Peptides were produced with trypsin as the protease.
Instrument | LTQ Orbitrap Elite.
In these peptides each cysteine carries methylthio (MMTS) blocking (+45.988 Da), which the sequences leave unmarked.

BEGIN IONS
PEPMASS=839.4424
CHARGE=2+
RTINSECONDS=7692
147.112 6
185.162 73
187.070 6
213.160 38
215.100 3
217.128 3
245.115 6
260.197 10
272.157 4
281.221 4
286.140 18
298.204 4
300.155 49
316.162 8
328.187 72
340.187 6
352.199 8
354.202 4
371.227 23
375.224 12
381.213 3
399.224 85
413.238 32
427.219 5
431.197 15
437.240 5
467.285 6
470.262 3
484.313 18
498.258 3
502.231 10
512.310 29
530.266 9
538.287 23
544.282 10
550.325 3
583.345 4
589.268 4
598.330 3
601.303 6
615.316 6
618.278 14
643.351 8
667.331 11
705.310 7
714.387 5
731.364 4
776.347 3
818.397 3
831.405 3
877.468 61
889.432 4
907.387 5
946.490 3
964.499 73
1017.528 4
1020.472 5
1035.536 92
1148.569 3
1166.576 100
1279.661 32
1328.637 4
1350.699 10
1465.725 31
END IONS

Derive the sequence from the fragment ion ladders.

The precursor at m/z 839.4424 with charge 2+ has a neutral mass of 1676.870 Da.

Here is the y series, read from the C-terminus and starting from water plus a proton (19.018):
y1 147.112: +128.094 = K
y2 260.197: +113.085 = L/I
y3 375.224: +115.027 = D
y4 538.287: +163.063 = Y
y5 667.331: +129.044 = E
y7 877.468: +210.137 = a gap that fits L/I + P (order open)
y8 964.499: +87.031 = S
y9 1035.536: +71.037 = A
y10 1166.576: +131.040 = M
y11 1279.661: +113.085 = L/I
y12 1350.699: +71.038 = A
y13 1465.725: +115.026 = D
How far from the last y ion to MH+? 212.15 = a gap that fits L/I + V (order open)

b series, read from the N-terminus, beginning at a proton (1.007):
b2 213.160: +212.153 = a gap that fits L/I + V (order open)
b3 328.187: +115.027 = D
b4 399.224: +71.037 = A
b5 512.310: +113.086 = L/I
b6 643.351: +131.041 = M
b7 714.387: +71.036 = A

These steps get as far as {212.153}DALMAS{210.137}EYDLK, leaving the gaps open. Read L as L or I.

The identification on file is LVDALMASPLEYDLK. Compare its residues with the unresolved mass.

212.153 = LV (calculated 212.152)
210.137 = PL (calculated 210.137)
Peptide mass: 1676.870 Da (calculated).

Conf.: 99%
Peak annotations:
| m/z | ion |
|---|---|
| 147.112 | y1 +K |
| 260.197 | y2 +L |
| 375.224 | y3 +D |
| 538.287 | y4 +Y |
| 667.331 | y5 +E |
| 877.468 | y7 +PL |
| 964.499 | y8 +S |
| 1035.536 | y9 +A |
| 1166.576 | y10 +M |
| 1279.661 | y11 +L |
| 1350.699 | y12 +A |
| 1465.725 | y13 +D |
| 213.160 | b2 +LV |
| 328.187 | b3 +D |
| 399.224 | b4 +A |
| 512.310 | b5 +L |
| 643.351 | b6 +M |
| 714.387 | b7 +A |
| 946.490 | y8-H2O |
| 1017.528 | y9-H2O |
| 1148.569 | y10-H2O |
| 381.213 | b4-H2O |
| 371.227 | a4 |
| 484.313 | a5 |
| 187.070 | DA internal |
| 286.140 | VDA internal |
| 300.155 | DAL internal |
| 340.187 | PLE internal |
| 427.219 | SPLE internal |
| 431.197 | DALM internal |
| 618.278 | PLEYD internal |
| 731.364 | PLEYDL internal |